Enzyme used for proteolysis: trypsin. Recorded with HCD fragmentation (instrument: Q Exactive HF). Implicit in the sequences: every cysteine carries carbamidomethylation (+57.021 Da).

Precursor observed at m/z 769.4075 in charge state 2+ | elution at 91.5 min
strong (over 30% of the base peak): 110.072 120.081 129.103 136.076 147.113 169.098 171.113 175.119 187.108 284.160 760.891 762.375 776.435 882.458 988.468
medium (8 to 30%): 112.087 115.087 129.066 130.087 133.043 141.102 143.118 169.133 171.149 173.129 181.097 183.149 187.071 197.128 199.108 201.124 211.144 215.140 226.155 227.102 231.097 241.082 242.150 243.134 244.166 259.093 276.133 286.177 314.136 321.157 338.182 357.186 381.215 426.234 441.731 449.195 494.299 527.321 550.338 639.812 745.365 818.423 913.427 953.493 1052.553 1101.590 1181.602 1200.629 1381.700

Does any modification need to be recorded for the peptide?
Negative.

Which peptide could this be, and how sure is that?
RAEYLEPEIVYR
Conf.: 99%

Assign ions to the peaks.
| m/z | ion |
|---|---|
| 175.119 | y1 |
| 760.891 | parent-NH3 2+ |
| 136.076 | Y immonium |
| 762.375 | b6 |
| 776.435 | y6 |
| 988.468 | b8 |
| 338.182 | y2 |
| 1181.602 | y9 |
| 321.157 | y2-NH3 |
| 550.338 | y4 |
| 357.186 | b3 |
| 112.087 | R-NH3 immonium |
| 1381.700 | y11 |
| 745.365 | b6-NH3 |
| 1200.629 | b10 |